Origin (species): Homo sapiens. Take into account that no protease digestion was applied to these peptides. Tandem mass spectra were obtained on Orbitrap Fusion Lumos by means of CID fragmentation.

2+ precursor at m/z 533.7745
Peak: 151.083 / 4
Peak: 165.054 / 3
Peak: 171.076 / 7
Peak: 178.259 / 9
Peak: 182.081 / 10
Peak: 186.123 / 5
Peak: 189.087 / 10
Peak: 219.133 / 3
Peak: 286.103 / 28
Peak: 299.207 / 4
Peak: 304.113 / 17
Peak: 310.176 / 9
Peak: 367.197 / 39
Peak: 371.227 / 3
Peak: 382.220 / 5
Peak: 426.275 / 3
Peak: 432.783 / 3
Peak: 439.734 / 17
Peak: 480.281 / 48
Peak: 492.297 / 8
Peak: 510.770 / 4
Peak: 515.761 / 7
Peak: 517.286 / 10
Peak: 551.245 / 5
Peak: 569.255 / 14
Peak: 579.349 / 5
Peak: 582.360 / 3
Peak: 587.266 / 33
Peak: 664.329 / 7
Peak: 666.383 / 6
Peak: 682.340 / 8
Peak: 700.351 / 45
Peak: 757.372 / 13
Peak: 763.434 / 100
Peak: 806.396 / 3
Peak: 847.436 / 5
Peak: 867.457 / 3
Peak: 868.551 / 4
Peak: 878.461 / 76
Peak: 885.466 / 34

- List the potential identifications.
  {"STDPSVLGKY": "almost certain, 99%"}

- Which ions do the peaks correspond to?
  182.08: y1 | 310.18: y2 | 367.20: y3 | 480.28: y4 | 579.35: y5 | 666.38: y6 | 763.43: y7 | 382.22: y7++ | 878.46: y8 | 439.73: y8++ | 189.09: b2 | 304.11: b3 | 587.27: b6 | 700.35: b7 | 757.37: b8 | 885.47: b9 | 171.08: b2-H2O | 286.10: b3-H2O | 569.26: b6-H2O | 682.34: b7-H2O | 867.46: b9-H2O | 186.12: internal GK | 299.21: internal LGK | 582.36: internal PSVLGK

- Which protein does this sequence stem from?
  Transcription factor HES-1 (HES1, Q14469), residues 101 to 110.